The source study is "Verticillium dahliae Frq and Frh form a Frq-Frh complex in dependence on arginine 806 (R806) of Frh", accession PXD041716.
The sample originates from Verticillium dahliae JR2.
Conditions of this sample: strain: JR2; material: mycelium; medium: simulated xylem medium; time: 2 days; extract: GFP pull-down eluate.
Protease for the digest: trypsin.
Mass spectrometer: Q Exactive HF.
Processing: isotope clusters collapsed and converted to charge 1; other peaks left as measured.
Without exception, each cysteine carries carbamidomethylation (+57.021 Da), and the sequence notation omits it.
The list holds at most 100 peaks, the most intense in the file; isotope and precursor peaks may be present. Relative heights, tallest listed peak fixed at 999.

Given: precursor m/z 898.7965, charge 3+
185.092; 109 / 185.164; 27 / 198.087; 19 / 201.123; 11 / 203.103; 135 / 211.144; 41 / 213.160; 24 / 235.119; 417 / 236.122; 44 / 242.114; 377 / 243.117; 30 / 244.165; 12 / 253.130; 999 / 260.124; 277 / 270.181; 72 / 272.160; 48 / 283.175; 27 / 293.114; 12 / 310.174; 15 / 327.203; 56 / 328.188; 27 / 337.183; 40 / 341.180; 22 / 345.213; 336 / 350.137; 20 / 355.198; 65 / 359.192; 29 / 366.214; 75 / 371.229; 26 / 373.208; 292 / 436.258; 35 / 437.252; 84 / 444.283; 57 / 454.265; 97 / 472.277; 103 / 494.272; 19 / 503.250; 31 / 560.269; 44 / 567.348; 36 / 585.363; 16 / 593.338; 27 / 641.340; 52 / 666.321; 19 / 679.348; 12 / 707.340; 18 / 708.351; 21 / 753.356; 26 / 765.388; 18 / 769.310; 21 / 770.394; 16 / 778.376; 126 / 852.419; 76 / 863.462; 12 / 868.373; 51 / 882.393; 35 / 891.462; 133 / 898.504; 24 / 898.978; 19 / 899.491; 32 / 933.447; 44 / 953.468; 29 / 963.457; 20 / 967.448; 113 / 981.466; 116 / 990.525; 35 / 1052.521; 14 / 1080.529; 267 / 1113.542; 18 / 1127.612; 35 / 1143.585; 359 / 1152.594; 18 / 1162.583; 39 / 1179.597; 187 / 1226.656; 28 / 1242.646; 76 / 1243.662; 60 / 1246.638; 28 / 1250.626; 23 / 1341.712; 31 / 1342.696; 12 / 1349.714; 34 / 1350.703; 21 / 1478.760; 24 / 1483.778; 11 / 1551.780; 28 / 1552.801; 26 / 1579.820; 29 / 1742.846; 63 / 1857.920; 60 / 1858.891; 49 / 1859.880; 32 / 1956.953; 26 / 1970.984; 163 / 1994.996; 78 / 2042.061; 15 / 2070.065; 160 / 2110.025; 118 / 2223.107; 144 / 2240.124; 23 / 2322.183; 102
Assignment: TTGIVLDSGDGVTHVVPIYEGFALPH, probability 99%
Monoisotopic mass: 2693.3701 Da; Bond coverage: 17 of 25; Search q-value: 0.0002; Precursor neutral mass: 2693.368 Da; Peptide ends: one end was not made by the enzyme; Stretches of unproven order: S8-V12, P17-I18, G21-F22, P25-H26
Fragment assignments:
m/z 253.130: y2 +PH
m/z 366.214: y3 +L
m/z 437.252: y4 +A
m/z 641.340: y6 +GF
m/z 770.394: y7 +E
m/z 933.447: y8 +Y
m/z 1143.585: y10 +PI
m/z 1242.646: y11 +V
m/z 1341.712: y12 +V
m/z 1478.760: y13 +H
m/z 1579.820: y14 +T
m/z 1994.996: y19
m/z 2110.025: y20 +D
m/z 2223.107: y21 +L
m/z 2322.183: y22 +V
m/z 1246.638: y24++ +GI
m/z 203.103: b2 +TT
m/z 260.124: b3 +G
m/z 373.208: b4 +I
m/z 472.277: b5 +V
m/z 585.363: b6 +L
m/z 1551.780: b16
m/z 235.119: y2-H2O
m/z 1152.594: y22-H2O++
m/z 185.092: b2-H2O
m/z 242.114: b3-H2O
m/z 355.198: b4-H2O
m/z 454.265: b5-H2O
m/z 567.348: b6-H2O
m/z 2240.124: b22-H2O
m/z 345.213: a4
m/z 444.283: a5
m/z 185.164: internal IV-CO
m/z 201.123: internal VT
m/z 211.144: internal PI
m/z 213.160: internal IV
m/z 270.181: internal GIV
m/z 272.160: internal TGI
m/z 293.114: internal YE
m/z 328.188: internal VLD
m/z 350.137: internal YEG
m/z 371.229: internal TGIV
m/z 503.250: internal PIYE
m/z 560.269: internal PIYEG
m/z 707.340: internal PIYEGF
m/z 236.122: y2-H2O M+1
m/z 243.117: b3-H2O M+1